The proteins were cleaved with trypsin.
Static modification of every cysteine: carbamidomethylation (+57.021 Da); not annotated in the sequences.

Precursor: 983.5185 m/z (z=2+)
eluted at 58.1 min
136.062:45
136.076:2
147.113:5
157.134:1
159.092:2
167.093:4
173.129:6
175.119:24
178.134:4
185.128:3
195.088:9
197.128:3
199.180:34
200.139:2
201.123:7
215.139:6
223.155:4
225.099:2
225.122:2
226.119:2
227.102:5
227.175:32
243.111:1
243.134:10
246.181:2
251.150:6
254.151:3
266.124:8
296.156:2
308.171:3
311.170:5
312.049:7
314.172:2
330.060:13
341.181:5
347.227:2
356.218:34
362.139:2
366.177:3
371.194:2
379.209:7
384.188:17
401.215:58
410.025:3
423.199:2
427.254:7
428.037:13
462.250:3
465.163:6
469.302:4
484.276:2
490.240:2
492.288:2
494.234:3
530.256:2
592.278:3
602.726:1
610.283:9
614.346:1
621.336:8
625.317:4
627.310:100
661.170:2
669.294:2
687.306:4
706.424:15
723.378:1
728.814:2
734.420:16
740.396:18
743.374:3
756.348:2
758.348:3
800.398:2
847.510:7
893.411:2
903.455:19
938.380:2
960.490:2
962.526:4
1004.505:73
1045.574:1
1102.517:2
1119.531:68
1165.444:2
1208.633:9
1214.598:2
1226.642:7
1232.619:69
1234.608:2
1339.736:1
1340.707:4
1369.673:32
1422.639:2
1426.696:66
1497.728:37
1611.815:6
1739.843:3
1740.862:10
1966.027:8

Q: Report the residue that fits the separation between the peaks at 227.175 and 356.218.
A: The step is 129.043; glutamate (E) has residue mass 129.043 and matches it.

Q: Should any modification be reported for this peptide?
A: Negative.

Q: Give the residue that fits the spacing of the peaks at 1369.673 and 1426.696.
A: Here the gap is 57.023, a match for glycine (G) with its residue mass of 57.021.

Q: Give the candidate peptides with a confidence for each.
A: {"IIELAGHLDTYIPEPER": 0.99}

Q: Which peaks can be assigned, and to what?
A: 175.119 y1 | 401.215 y3 | 530.256 y4 | 627.310 y5 | 740.396 y6 | 903.455 y7 | 1004.505 y8 | 1119.531 y9 | 1232.619 y10 | 1369.673 y11 | 1426.696 y12 | 1497.728 y13 | 227.175 b2 | 356.218 b3 | 469.302 b4 | 734.420 b7 | 847.510 b8 | 962.526 b9 | 1226.642 b11 | 1339.736 b12 | 384.188 y3-NH3 | 610.283 y5-NH3 | 1214.598 y10-H2O | 1045.574 b10-H2O | 1208.633 b11-H2O | 199.180 a2 | 706.424 a7 | 1966.027 parent | 157.134 internal-LA-CO | 167.093 internal-GH-CO | 185.128 internal-LA | 195.088 internal-GH | 215.139 internal-IE-CO | 223.155 internal-HL-CO | 225.122 internal-IE-H2O | 227.102 internal-PE | 243.134 internal-IE | 251.150 internal-HL | 266.124 internal-AGH | 308.171 internal-GHL | 314.172 internal-ELA | 366.177 internal-HLD | 371.194 internal-ELAG | 379.209 internal-LAGH | 423.199 internal-GHLD | 427.254 internal-IELA | 136.076 imm Y

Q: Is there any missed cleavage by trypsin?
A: No.

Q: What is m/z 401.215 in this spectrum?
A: m/z 401.215: y3, the last 3 residues (PER), charge 1+.

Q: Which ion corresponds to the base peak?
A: The m/z 627.310 peak is y5, meaning the last 5 residues (PEPER), charge 1+.

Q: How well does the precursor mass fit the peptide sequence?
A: The deviation from the calculated m/z of 983.5176 is +0.9 ppm.